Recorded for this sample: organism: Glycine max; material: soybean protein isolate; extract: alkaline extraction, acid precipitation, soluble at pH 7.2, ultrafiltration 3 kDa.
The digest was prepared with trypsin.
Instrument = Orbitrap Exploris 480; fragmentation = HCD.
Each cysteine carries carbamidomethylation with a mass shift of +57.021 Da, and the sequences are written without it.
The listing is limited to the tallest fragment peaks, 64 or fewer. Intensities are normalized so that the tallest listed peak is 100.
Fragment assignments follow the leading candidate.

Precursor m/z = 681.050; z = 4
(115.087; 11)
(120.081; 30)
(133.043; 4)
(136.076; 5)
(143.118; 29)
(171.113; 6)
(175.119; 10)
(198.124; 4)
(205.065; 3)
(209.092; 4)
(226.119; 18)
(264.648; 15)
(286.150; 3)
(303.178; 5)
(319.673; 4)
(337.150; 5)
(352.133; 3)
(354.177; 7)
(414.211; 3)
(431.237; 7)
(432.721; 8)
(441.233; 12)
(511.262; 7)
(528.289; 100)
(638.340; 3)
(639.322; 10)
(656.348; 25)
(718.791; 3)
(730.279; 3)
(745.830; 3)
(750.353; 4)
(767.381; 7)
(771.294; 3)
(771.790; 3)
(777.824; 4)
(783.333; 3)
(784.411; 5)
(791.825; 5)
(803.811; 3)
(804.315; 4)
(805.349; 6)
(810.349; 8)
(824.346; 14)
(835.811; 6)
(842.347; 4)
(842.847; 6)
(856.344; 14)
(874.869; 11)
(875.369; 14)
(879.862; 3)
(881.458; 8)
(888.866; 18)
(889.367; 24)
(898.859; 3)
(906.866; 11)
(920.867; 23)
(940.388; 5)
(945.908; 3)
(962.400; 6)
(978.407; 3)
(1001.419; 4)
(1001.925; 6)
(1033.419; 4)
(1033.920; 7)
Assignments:
* 175.12 = y_1+
* 303.18 = y_2+
* 431.24 = y_3+
* 528.29 = y_4+
* 264.65 = y_4++
* 656.35 = y_5+
* 784.41 = y_6+
* 881.46 = y_7+
* 441.23 = y_7++
* 805.35 = y_13++
* 962.40 = y_16++
* 171.11 = b_2+
* 286.15 = y_2-NH3+
* 414.21 = y_3-NH3+
* 511.26 = y_4-NH3+
* 639.32 = y_5-NH3+
* 767.38 = y_6-NH3+
* 432.72 = y_7-NH3++
* 143.12 = a_2+
* 198.12 = internal PQ-CO
* 205.07 = internal GM(ox)
* 226.12 = internal PQ
* 352.13 = internal FGM(ox)
* 354.18 = internal PQQ
* 120.08 = imm F
* 133.04 = imm C(cam)
* 136.08 = imm Y
Peptide call: GIFGM(ox)IYPGCPSTFEEPQQPQQR + a potassium ion in place of a proton (+37.956 Da) (site open)
Match probability: 30%
Other candidates: GIFGMIYP(ox)GCPSTFEEPQQPQQR with a potassium ion in place of a proton (+37.956 Da) (unlocalised) [10%]
The site of the modification is ambiguous.
Measured neutral mass: 2720.171 Da